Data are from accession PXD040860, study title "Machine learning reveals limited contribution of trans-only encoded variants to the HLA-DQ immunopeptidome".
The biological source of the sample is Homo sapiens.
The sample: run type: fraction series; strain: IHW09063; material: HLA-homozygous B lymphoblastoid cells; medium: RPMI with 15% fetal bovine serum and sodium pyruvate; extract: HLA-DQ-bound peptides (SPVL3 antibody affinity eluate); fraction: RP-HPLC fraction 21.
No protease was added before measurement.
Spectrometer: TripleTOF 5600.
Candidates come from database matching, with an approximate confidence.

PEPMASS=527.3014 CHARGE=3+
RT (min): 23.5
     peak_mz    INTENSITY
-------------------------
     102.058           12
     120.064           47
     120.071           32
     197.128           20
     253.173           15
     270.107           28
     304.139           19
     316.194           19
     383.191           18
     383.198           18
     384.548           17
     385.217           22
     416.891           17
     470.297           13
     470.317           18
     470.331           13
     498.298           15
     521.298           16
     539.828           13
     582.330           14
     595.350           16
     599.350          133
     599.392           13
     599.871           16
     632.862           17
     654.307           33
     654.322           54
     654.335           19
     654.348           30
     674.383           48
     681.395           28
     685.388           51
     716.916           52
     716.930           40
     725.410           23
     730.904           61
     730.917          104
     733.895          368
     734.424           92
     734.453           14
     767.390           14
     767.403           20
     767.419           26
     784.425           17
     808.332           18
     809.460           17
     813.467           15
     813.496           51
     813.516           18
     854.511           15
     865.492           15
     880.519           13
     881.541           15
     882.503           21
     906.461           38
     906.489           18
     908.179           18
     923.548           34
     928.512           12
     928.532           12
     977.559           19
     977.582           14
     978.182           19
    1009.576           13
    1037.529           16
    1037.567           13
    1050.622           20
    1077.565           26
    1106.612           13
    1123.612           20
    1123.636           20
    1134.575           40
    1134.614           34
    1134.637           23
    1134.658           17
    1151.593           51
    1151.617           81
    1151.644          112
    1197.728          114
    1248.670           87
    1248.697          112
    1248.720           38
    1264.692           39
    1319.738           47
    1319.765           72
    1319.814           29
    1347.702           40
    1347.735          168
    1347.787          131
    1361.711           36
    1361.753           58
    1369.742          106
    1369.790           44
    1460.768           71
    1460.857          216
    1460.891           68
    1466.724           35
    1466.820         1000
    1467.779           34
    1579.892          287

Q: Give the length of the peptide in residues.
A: 14 residues long.

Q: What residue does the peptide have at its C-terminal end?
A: Threonine (T)

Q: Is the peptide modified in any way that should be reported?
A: No modification to report.

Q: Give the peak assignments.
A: [(1466.820, "y13"), (733.895, "y13 2+"), (1579.892, "prec"), (1460.857, "b13"), (599.350, "y10 2+"), (1197.728, "y10"), (1369.742, "y12"), (730.917, "b13 2+"), (1361.753, "b12"), (654.322, "PGDLRD internal"), (685.388, "y12 2+"), (813.496, "y7"), (120.064, "y1"), (1264.692, "b11"), (270.107, "PGD internal"), (681.395, "b12 2+"), (725.410, "y13-NH3 2+"), (385.217, "DLR internal"), (767.403, "b7"), (197.128, "PV internal"), (316.194, "y3"), (383.191, "b4"), (632.862, "b11 2+"), (521.298, "prec-H2O 3+"), (498.298, "LRDL internal"), (880.519, "b8"), (102.058, "y1-H2O"), (928.512, "y8")]

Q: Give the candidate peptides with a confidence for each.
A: IPGDLRDLRVEPVT
Conf.: almost certain

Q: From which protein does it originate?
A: Interleukin-17 receptor B (IL17RB, Q9NRM6), residues 41 to 54.

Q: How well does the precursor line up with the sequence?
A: Error in ppm: +6.0 (calculated m/z 527.2983).

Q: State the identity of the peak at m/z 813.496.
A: m/z 813.496 corresponds to y7, i.e. the last 7 residues (LRVEPVT), charge 1+.